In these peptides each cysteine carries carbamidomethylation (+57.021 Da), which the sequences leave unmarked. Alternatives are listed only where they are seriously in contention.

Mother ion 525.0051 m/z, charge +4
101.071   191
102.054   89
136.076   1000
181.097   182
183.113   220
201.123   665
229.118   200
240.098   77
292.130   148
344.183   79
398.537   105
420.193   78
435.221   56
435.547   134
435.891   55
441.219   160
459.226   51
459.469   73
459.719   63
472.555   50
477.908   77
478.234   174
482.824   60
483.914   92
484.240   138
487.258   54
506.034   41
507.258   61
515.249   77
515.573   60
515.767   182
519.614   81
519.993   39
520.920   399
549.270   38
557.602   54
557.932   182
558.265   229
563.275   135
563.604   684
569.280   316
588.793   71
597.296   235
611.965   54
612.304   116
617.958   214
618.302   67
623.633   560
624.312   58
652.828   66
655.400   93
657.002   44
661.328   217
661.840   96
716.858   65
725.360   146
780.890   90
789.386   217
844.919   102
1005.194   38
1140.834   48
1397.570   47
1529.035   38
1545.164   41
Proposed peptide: EVYQQQQYGSGGRGNRNR
Probability correct: 90%
Also possible: none
Modified residues: none
Molecular formula: C85H133N33O30
Precursor error: +0.8 ppm
Bond coverage: 8 of 17
Protein: Heterogeneous nuclear ribonucleoprotein A/B (HNRNPAB, Q99729)
Organism: Homo sapiens
Precursor neutral mass: 2095.991 Da
Residues whose order the peaks leave open: E1-V2, S10-R18
Assigned peaks:
y9++ 487.258
y10++ 515.767
y10+++ 344.183
y11++ 597.296
y11+++ 398.537
y12++ 661.328
y12+++ 441.219
y13++ 725.360
y13+++ 483.914
y14++ 789.386
y15+++ 569.280
y16+++ 623.633
b2 229.118
y8-NH3++ 435.221
y10-NH3++ 507.258
y11-NH3++ 588.793
a1 102.054
a2 201.123
int YQ 292.130
imm Q 101.071
imm Y 136.076

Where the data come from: In terms of species, the sample is from Homo sapiens. Digestion protease: trypsin. The peptide ions were fragmented by HCD.